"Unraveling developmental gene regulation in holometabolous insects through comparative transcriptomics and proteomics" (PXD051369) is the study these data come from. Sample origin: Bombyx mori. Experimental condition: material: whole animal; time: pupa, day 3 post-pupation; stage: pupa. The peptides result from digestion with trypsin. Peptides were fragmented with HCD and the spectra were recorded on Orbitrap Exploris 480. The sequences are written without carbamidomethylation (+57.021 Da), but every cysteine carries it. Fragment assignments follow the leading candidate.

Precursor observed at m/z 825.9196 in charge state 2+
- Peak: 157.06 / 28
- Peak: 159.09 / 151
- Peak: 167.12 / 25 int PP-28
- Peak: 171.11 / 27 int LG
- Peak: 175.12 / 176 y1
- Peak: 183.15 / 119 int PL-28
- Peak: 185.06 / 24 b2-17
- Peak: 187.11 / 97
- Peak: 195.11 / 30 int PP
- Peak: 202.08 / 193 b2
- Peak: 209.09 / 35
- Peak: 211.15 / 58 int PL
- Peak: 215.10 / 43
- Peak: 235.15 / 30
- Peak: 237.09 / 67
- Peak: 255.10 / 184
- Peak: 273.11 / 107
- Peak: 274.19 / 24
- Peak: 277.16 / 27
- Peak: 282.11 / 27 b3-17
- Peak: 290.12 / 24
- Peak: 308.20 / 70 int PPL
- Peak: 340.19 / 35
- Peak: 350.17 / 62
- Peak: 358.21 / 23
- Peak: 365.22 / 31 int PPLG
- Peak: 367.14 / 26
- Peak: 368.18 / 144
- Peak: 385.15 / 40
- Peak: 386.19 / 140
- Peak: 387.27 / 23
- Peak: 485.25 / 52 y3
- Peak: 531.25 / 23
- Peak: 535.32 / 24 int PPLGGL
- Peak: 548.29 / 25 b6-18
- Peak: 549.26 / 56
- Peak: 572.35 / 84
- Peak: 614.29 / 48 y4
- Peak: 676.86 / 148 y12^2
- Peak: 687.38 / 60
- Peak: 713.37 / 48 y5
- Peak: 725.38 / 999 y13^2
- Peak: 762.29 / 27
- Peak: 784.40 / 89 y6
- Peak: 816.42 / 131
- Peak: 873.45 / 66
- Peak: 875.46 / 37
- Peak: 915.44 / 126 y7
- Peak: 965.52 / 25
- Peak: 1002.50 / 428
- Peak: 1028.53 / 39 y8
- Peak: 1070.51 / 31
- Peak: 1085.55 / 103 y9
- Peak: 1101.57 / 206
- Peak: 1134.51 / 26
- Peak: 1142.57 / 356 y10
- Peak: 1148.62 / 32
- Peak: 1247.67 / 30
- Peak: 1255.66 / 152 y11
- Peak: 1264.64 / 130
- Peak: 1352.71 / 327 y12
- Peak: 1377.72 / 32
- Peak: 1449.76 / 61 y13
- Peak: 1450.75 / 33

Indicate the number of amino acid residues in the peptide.
It contains 15 residues.

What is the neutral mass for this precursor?
The expression (m/z − 1.00728) × 2 evaluates to 1649.825 Da.

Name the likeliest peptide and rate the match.
  SNPPLGGLMAVEFYR, 0.99